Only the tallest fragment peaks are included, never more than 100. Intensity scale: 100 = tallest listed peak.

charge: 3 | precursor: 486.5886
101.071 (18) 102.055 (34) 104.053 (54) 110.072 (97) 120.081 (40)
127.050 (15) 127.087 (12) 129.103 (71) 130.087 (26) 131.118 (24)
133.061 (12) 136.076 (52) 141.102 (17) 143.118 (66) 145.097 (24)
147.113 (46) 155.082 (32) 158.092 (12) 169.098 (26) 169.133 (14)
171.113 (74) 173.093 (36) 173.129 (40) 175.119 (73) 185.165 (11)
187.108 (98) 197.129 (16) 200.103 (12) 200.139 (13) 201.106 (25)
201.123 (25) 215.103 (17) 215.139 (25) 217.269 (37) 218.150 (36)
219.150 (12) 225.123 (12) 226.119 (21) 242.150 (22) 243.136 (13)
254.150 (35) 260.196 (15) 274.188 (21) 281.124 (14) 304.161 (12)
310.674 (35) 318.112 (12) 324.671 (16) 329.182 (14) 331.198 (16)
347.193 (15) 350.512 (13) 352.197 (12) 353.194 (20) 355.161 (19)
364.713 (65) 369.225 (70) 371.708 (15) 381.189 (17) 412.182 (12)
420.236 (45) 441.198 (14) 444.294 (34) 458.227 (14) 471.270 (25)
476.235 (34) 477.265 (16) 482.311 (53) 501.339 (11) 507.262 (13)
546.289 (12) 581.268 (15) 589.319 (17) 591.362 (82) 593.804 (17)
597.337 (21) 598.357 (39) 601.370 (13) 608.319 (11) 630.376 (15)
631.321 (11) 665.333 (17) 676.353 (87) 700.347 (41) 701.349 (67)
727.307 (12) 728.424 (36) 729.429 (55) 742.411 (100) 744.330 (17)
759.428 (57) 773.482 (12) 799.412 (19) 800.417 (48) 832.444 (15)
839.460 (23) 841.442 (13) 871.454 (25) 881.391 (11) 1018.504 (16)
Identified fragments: 102.055 imm(E), 129.103 y1-H2O, 130.087 y1-NH3, 145.097 a2, 147.113 y1, 155.082 b2-H2O, 173.093 b2, 200.139 y2-H2O, 201.123 y2-NH3, 218.150 y2, 254.150 b3-H2O, 329.182 y3-H2O, 347.193 y3, 458.227 y4-H2O, 476.235 y4, 589.319 y5, 593.804 y12²⁺, 665.333 b8-H2O, 676.353 y6, 832.444 y8, 1018.504 y10
Best hit: ATVPAGEGVSLEEAK
Est. probability: 0.99
Alternative assignments: none
Mods: none | Monoisotopic mass: 1456.7409 Da | Precursor mass error: +2.1 ppm | Share of listed intensity explained: 21% | Source protein: Amphiphysin (AMPH, P49418) | Location: 497-511

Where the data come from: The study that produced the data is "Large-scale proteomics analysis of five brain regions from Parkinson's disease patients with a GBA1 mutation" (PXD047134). Organism of origin: Homo sapiens. Tissue lysed in 5% SDS, S-Trap digestion with trypsin, nanoUPLC C18 (T3 HSS) 150 min gradient, Q Exactive HFX, data-dependent acquisition Top20. Sample details: material: brain tissue; clinical group: idiopathic Parkinson's disease. Proteins were cut into peptides with trypsin. The experiment used HCD for fragmentation.